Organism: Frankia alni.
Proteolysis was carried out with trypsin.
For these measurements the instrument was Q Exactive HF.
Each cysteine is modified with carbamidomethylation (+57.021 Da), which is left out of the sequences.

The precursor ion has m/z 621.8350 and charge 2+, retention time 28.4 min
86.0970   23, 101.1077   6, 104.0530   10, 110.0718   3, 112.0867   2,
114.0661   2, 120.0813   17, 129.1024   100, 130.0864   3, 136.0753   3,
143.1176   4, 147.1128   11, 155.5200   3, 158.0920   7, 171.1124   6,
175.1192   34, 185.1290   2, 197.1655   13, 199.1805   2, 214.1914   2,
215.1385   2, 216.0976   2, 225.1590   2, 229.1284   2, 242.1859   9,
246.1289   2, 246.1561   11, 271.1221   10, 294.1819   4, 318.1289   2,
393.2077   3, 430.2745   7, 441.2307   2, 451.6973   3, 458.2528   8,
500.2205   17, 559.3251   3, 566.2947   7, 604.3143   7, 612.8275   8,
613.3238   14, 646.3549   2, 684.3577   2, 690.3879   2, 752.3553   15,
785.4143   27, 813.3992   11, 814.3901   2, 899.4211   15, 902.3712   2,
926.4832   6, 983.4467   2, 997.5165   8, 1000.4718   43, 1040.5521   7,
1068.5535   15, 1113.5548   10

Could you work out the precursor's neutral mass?
The neutral mass is 1241.655 Da, from (m/z − 1.00728) × 2.

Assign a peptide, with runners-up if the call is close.
GLMRPEEIAAR (confidence 99%)

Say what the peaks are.
86.0970 → imm(L/I)
104.0530 → imm(M)
112.0867 → imm(R-NH3)
143.1176 → a2
158.0920 → y1-NH3
171.1124 → b2
175.1192 → y1
229.1284 → y2-NH3
246.1561 → y2
393.2077 → y7++
430.2745 → y4
441.2307 → b4-NH3
458.2528 → b4
559.3251 → y5
612.8275 → prec-H2O++
613.3238 → prec-NH3++
684.3577 → b6
785.4143 → y7
813.3992 → b7
926.4832 → b8
997.5165 → b9
1040.5521 → a10
1068.5535 → b10